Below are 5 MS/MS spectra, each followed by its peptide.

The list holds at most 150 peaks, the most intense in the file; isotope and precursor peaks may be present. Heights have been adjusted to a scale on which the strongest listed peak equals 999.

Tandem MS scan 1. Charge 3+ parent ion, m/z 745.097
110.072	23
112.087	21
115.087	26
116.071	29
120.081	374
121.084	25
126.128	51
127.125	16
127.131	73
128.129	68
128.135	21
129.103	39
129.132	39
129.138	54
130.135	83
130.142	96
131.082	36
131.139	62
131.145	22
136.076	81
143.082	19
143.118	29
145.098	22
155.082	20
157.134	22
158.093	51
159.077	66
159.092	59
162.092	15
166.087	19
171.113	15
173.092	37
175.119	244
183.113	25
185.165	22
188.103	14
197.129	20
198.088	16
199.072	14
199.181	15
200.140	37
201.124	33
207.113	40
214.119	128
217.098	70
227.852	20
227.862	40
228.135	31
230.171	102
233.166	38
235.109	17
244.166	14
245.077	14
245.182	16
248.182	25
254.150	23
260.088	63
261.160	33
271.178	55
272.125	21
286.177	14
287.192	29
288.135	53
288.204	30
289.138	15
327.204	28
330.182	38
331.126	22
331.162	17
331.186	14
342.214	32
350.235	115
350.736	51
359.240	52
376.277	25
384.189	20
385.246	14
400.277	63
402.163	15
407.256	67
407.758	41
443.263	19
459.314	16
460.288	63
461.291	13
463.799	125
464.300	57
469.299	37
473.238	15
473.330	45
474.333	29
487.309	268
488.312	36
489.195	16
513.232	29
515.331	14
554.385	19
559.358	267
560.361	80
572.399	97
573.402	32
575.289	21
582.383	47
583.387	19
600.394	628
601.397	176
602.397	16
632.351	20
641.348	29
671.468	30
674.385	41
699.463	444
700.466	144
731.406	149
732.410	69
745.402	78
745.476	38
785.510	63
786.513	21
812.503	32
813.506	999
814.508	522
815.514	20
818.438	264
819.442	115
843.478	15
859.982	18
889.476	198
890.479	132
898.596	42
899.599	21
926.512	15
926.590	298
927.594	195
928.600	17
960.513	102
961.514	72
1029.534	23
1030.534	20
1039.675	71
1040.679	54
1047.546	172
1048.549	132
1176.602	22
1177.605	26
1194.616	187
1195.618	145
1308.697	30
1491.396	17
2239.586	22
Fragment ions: 175.12 y_1, 288.20 y_2, 359.24 y_3, 460.29 y_4, 559.36 y_5, 674.39 y_6, 731.41 y_7, 818.44 y_8, 889.48 y_9, 960.51 y_10, 1047.55 y_11, 1194.62 y_12, 287.19 b_1, 400.28 b_2, 487.31 b_3, 600.39 b_4, 699.46 b_5, 813.51 b_6, 926.59 b_7, 1039.68 b_8, 158.09 y_1-NH3, 271.18 y_2-NH3, 342.21 y_3-NH3, 443.26 y_4-NH3, 1029.53 y_11-H2O, 1176.60 y_12-H2O, 469.30 b_3-H2O, 582.38 b_4-H2O, 459.31 a_3, 572.40 a_4, 671.47 a_5, 785.51 a_6, 898.60 a_7, 115.09 internal AA-CO, 131.08 internal SA-CO, 143.08 internal AA, 145.10 internal TA-CO, 155.08 internal TA-H2O, 159.08 internal SA, 173.09 internal TA, 183.11 internal LS-H2O, 200.14 internal NL-CO, 201.12 internal LS, 207.11 internal FS-CO, 214.12 internal VN, 217.10 internal FS-H2O, 228.14 internal NL, 233.17 internal LF-CO, 235.11 internal FS, 260.09 internal SGD, 261.16 internal LF, 272.13 internal GDV, 286.18 internal TAL, 327.20 internal IVN, 331.13 internal ASGD, 385.25 internal VTAL, 112.09 R-NH3 immonium, 120.08 F immonium, 230.17 intact tag, 126.13 reporter ion, 127.13 reporter ion, 127.13 reporter ion, 128.13 reporter ion, 128.14 reporter ion, 129.13 reporter ion, 129.14 reporter ion, 130.14 reporter ion, 130.14 reporter ion, 131.14 reporter ion, 131.15 reporter ion, 121.08 F immonium 13C, 461.29 y_4 13C, 488.31 b_3 13C, 560.36 y_5 13C, 573.40 a_4 13C, 583.39 b_4-H2O 13C, 601.40 b_4 13C, 602.40 b_4 13C2, 700.47 b_5 13C, 732.41 y_7 13C, 786.51 a_6 13C, 814.51 b_6 13C, 815.51 b_6 13C2, 819.44 y_8 13C, 890.48 y_9 13C, 899.60 a_7 13C, 927.59 b_7 13C, 928.60 b_7 13C2, 961.51 y_10 13C, 1030.53 y_11-H2O 13C, 1040.68 b_8 13C, 1048.55 y_11 13C, 1177.61 y_12-H2O 13C, 1195.62 y_12 13C
Ranked matches:
- (tmt)-GLSIVNLLFSAASGDVTALR (99%)
Modified residues: a TMT 6/10/11-plex tag on the N-terminus
Monoisotopic mass: 2232.2681 Da
Cleavages seen: 19 of 19

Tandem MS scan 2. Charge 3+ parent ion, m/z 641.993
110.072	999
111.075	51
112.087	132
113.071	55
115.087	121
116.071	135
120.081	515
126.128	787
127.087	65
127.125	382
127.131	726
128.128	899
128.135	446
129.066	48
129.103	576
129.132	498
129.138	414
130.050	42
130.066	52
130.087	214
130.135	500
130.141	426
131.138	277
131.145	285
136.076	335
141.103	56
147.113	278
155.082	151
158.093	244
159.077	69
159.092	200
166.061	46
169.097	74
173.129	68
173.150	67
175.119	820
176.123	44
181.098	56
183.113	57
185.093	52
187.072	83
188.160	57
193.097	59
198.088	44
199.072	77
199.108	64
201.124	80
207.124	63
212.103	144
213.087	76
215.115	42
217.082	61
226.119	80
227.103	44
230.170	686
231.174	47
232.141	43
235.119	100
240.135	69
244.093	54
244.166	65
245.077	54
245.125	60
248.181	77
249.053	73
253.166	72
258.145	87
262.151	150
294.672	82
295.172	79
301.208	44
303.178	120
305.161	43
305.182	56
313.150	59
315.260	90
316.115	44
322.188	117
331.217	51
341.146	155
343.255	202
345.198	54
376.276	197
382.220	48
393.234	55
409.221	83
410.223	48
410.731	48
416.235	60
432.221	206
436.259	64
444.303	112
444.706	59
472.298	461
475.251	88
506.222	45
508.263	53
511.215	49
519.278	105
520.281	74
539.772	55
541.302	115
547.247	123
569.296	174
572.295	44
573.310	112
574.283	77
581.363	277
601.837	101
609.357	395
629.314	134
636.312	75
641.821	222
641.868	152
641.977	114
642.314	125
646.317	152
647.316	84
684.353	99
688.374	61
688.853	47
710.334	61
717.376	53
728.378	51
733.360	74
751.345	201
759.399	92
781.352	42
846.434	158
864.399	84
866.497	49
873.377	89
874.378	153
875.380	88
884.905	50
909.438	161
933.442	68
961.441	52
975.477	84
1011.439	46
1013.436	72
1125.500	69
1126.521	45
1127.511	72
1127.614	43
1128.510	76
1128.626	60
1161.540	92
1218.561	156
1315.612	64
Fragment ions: 175.12 y_1, 232.14 y_2, 303.18 y_3, 432.22 y_4, 547.25 y_5, 646.32 y_6, 759.40 y_7, 846.43 y_8, 975.48 y_9, 1161.54 y_11, 1218.56 y_12, 1315.61 y_13, 343.26 b_1, 472.30 b_2, 609.36 b_3, 305.18 b_3^2, 382.22 b_5^2, 410.73 b_6^2, 475.25 b_7^2, 539.77 b_8^2, 158.09 y_1-NH3, 215.12 y_2-NH3, 574.28 b_9-H2O^2, 315.26 a_1, 444.30 a_2, 581.36 a_3, 636.31 parent-NH3^3, 212.10 internal PGG, 244.09 internal GGE, 316.12 internal GEE, 341.15 internal PGGE, 110.07 H immonium, 112.09 R-NH3 immonium, 230.17 intact tag, 126.13 reporter ion, 127.13 reporter ion, 127.13 reporter ion, 128.13 reporter ion, 128.14 reporter ion, 129.13 reporter ion, 129.14 reporter ion, 130.14 reporter ion, 130.14 reporter ion, 131.14 reporter ion, 131.15 reporter ion, 111.08 H immonium 13C, 176.12 y_1 13C, 231.17 intact tag 13C, 647.32 y_6 13C
Ranked matches:
- (tmt)-LEHPGGEESLVDEAGR (99%)
Modified residues: a TMT 6/10/11-plex tag on the N-terminus
Monoisotopic mass: 1922.9537 Da
Cleavages seen: 15 of 15

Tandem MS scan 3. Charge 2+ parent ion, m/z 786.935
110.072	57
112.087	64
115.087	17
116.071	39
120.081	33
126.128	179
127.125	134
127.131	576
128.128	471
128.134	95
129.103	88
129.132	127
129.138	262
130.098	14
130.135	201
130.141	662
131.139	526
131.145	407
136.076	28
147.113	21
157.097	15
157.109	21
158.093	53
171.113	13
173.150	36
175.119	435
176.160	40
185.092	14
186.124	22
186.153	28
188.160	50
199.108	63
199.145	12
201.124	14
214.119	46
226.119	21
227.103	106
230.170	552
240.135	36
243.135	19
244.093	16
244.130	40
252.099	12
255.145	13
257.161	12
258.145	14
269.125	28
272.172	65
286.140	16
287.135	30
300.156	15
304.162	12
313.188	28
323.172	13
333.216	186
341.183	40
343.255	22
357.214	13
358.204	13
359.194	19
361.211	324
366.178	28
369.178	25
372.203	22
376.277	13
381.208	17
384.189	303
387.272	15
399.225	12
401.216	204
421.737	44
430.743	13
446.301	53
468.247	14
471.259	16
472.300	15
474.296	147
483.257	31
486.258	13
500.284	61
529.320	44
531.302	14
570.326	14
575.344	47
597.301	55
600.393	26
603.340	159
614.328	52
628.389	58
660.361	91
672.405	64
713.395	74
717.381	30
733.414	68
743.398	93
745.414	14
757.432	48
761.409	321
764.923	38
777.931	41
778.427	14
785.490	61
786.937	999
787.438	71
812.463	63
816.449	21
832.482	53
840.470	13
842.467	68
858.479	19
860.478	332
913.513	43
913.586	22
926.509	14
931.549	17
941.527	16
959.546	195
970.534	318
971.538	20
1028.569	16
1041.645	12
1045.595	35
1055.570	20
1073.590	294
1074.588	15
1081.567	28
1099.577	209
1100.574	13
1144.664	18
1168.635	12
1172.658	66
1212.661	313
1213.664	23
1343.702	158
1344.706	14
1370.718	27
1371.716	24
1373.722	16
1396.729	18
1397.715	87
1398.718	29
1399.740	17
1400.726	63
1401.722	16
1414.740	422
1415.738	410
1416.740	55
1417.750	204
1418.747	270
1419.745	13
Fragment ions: 175.12 y_1, 304.16 y_2, 401.22 y_3, 500.28 y_4, 614.33 y_5, 713.40 y_6, 812.46 y_7, 913.51 y_8, 970.53 y_9, 1099.58 y_10, 1212.66 y_11, 361.21 b_1, 474.30 b_2, 603.34 b_3, 660.36 b_4, 761.41 b_5, 860.48 b_6, 959.55 b_7, 1073.59 b_8, 1172.66 b_9, 157.11 y_1-H2O, 158.09 y_1-NH3, 287.14 y_2-NH3, 384.19 y_3-NH3, 483.26 y_4-NH3, 597.30 y_5-NH3, 1081.57 y_10-H2O, 743.40 b_5-H2O, 842.47 b_6-H2O, 941.53 b_7-H2O, 1055.57 b_8-H2O, 333.22 a_1, 446.30 a_2, 575.34 a_3, 733.41 a_5, 832.48 a_6, 931.55 a_7, 1045.60 a_8, 1144.66 a_9, 777.93 parent-H2O^2, 786.94 parent^2, 186.12 internal VN-CO, 199.11 internal PE-CO, 199.15 internal VV, 201.12 internal TV, 214.12 internal VN, 227.10 internal PE, 240.14 internal GTV-H2O, 243.14 internal LE, 258.15 internal GTV, 300.16 internal LEG, 313.19 internal VVN, 357.21 internal GTVV, 112.09 R-NH3 immonium, 230.17 intact tag, 126.13 reporter ion, 127.13 reporter ion, 127.13 reporter ion, 128.13 reporter ion, 128.13 reporter ion, 129.13 reporter ion, 129.14 reporter ion, 130.14 reporter ion, 130.14 reporter ion, 131.14 reporter ion, 131.15 reporter ion, 778.43 parent-H2O^2 13C, 787.44 parent^2 13C, 971.54 y_9 13C, 1074.59 b_8 13C, 1100.57 y_10 13C, 1213.66 y_11 13C
Ranked matches:
- (tmt)-MLEGTVVNVPER (99%)
Modified residues: a TMT 6/10/11-plex tag on the N-terminus
Monoisotopic mass: 1571.8544 Da
Cleavages seen: 11 of 11
Source protein: Caseinolytic protease chaperone subunit, isoform C (ClpX, A0A0B4LID7)
Protein's organism: Drosophila melanogaster

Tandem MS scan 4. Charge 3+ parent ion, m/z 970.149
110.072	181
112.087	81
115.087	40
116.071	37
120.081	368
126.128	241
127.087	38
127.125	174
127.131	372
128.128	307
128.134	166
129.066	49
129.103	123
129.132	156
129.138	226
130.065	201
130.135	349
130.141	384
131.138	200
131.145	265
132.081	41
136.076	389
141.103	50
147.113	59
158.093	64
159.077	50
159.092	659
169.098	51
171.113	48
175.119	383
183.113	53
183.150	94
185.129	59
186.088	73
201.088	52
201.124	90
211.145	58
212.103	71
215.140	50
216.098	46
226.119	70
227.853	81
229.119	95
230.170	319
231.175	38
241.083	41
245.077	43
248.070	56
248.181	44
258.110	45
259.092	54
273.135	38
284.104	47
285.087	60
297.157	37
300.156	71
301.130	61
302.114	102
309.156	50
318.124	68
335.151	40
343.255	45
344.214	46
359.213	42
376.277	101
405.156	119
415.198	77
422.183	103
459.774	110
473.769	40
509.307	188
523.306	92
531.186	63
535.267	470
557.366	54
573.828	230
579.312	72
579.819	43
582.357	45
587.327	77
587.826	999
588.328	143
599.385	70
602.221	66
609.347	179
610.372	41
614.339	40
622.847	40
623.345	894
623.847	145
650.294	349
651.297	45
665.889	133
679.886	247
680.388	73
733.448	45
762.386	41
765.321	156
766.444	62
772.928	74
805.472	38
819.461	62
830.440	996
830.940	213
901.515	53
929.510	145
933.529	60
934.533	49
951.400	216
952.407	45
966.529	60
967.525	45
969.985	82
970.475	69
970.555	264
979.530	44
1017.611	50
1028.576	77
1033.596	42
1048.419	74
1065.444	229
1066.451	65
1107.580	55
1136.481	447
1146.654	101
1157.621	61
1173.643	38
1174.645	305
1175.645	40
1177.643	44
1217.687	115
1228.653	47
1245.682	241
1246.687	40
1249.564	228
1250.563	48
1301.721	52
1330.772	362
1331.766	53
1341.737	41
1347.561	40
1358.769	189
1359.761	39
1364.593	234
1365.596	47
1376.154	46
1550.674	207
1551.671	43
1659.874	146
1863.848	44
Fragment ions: 175.12 y_1, 335.15 y_2, 422.18 y_3, 535.27 y_4, 650.29 y_5, 765.32 y_6, 951.40 y_7, 1065.44 y_8, 1136.48 y_9, 1249.56 y_10, 1364.59 y_11, 1550.67 y_12, 1863.85 y_15, 344.21 b_1, 599.39 b_3, 473.77 b_6^2, 523.31 b_7^2, 1174.65 b_8, 587.83 b_8^2, 1245.68 b_9, 623.35 b_9^2, 1358.77 b_10, 679.89 b_10^2, 772.93 b_11^2, 1659.87 b_12, 830.44 b_12^2, 979.53 b_15^2, 158.09 y_1-NH3, 318.12 y_2-NH3, 405.16 y_3-NH3, 1048.42 y_8-NH3, 1347.56 y_11-NH3, 582.36 b_3-NH3, 766.44 b_5-NH3, 929.51 b_6-NH3, 1028.58 b_7-NH3, 1157.62 b_8-NH3, 579.31 b_8-NH3^2, 1228.65 b_9-NH3, 614.34 b_9-H2O^2, 1341.74 b_10-NH3, 1146.65 a_8, 1217.69 a_9, 1330.77 a_10, 183.11 internal IS-H2O, 185.13 internal AI, 186.09 internal AN, 201.09 internal EA, 201.12 internal IS, 229.12 internal VE, 248.07 internal SC(cam), 273.14 internal NW-CO, 300.16 internal VEA, 301.13 internal NW, 302.11 internal WD, 415.20 internal IWD, 531.19 internal NWDD, 112.09 R-NH3 immonium, 136.08 Y immonium, 159.09 W immonium, 230.17 intact tag, 126.13 reporter ion, 127.13 reporter ion, 127.13 reporter ion, 128.13 reporter ion, 128.13 reporter ion, 129.13 reporter ion, 129.14 reporter ion, 130.14 reporter ion, 130.14 reporter ion, 131.14 reporter ion, 131.15 reporter ion, 231.18 intact tag 13C, 579.82 b_8-NH3^2 13C, 588.33 b_8^2 13C, 623.85 b_9^2 13C, 651.30 y_5 13C, 680.39 b_10^2 13C, 830.94 b_12^2 13C, 952.41 y_7 13C, 1066.45 y_8 13C, 1175.65 b_8 13C, 1246.69 b_9 13C, 1250.56 y_10 13C, 1331.77 a_10 13C, 1359.76 b_10 13C, 1365.60 y_11 13C, 1551.67 y_12 13C
Ranked matches:
- (tmt)-NVRPSYVEAIWDIANWDDISC(cam)R (99%)
Modified residues: a TMT 6/10/11-plex tag on the N-terminus and carbamidomethylation on C21
Monoisotopic mass: 2907.4177 Da
Cleavages seen: 18 of 21
Source protein: Superoxide dismutase [Mn], mitochondrial (Sod2, Q00637)
Protein's organism: Drosophila melanogaster

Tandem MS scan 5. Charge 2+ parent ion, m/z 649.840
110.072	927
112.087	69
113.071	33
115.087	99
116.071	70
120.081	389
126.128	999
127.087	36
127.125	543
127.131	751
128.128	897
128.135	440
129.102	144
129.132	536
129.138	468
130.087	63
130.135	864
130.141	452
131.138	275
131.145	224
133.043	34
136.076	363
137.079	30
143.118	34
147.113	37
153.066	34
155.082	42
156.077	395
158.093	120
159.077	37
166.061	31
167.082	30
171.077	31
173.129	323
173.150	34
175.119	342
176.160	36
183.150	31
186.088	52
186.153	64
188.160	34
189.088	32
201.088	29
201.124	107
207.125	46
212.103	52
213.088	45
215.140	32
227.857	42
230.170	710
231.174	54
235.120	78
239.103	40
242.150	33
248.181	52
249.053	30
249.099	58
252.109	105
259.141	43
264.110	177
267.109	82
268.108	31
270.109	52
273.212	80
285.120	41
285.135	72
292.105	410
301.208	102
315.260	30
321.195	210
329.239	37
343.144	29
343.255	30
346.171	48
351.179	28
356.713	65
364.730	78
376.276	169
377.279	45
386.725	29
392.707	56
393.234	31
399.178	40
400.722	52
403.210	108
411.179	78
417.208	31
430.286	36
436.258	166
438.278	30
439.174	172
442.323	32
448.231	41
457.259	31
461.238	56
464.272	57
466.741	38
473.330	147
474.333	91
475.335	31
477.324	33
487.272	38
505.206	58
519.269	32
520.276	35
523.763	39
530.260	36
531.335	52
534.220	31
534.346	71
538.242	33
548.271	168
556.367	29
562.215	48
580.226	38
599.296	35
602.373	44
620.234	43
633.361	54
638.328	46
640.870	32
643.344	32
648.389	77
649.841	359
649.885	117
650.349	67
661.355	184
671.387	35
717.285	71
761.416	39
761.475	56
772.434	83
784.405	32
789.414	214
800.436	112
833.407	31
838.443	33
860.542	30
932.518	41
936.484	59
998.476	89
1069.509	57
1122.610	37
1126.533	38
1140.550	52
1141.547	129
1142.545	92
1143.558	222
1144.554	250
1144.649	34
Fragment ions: 175.12 y_1, 638.33 y_5, 838.44 y_7, 998.48 y_8, 301.21 b_1, 461.24 b_2, 548.27 b_3, 661.36 b_4, 789.41 b_5, 936.48 b_6, 158.09 y_1-NH3, 259.14 y_2-NH3, 346.17 y_3-NH3, 530.26 b_3-H2O, 643.34 b_4-H2O, 273.21 a_1, 520.28 a_3, 633.36 a_4, 761.42 a_5, 649.84 parent^2, 112.09 R-NH3 immonium, 120.08 F immonium, 133.04 C(cam) immonium, 230.17 intact tag, 126.13 reporter ion, 127.13 reporter ion, 127.13 reporter ion, 128.13 reporter ion, 128.14 reporter ion, 129.13 reporter ion, 129.14 reporter ion, 130.14 reporter ion, 130.14 reporter ion, 131.14 reporter ion, 131.15 reporter ion, 231.17 intact tag 13C, 650.35 parent^2 13C
Ranked matches:
- (tmt)-AC(cam)SLQFSTR (99%)
Modified residues: a TMT 6/10/11-plex tag on the N-terminus and carbamidomethylation on C2
Monoisotopic mass: 1297.6652 Da
Cleavages seen: 7 of 8

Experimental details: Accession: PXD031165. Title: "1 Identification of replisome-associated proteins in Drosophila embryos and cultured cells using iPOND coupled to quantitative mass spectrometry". Species of origin: Drosophila melanogaster. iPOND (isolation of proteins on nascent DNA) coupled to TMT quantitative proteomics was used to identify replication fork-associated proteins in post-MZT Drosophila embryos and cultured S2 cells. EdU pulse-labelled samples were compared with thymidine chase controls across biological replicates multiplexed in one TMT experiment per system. Sample details: extract: iPOND streptavidin pull-down of EdU-labelled nascent chromatin; multiplexed conditions: EdU pulse and thymidine chase replicates. Cleavage enzyme: trypsin. Fragmentation type: HCD.